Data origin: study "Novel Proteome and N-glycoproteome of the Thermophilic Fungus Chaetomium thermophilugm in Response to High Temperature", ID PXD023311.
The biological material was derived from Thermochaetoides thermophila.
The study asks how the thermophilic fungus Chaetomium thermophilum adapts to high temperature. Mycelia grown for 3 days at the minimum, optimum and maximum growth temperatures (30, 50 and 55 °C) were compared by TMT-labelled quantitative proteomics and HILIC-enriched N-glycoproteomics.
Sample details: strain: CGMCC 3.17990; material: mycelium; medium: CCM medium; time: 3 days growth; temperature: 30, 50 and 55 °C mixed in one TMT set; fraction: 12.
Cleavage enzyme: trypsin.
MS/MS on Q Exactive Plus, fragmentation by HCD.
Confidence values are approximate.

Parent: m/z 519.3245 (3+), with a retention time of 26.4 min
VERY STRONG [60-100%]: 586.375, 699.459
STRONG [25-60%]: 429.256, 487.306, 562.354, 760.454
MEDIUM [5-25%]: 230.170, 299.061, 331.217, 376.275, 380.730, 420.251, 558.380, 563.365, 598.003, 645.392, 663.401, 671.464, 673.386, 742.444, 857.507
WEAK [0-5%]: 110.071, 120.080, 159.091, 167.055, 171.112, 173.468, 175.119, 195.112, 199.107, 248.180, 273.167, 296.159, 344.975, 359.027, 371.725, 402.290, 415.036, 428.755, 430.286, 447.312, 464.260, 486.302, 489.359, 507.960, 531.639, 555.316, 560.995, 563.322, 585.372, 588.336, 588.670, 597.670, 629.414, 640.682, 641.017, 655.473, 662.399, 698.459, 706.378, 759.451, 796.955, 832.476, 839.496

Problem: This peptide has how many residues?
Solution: 10 residues in total.

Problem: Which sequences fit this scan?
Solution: [+229.1629]-TVGVLPPTWK[+229.1629]
Confidence in the match: 99%
Competing matches: none found

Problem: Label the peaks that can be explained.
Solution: imm(W) at 159.091, int(PT-CO) at 171.112, int(PP) at 195.112, int(PT) at 199.107, intact tag at 230.170, y2-NH3^2+ at 273.167, int(PPT) at 296.159, b1 at 331.217, y4-H2O^2+ at 371.725, y1 at 376.275, y4^2+ at 380.730, a2 at 402.290, y5-H2O^2+ at 420.251, y5^2+ at 429.256, b2 at 430.286, b3 at 487.306, a4 at 558.380, y2 at 562.354, b4 at 586.375, y3-H2O at 645.392, y3 at 663.401, a5 at 671.464, b5 at 699.459, y4-H2O at 742.444, y4 at 760.454, y5-H2O at 839.496, y5 at 857.507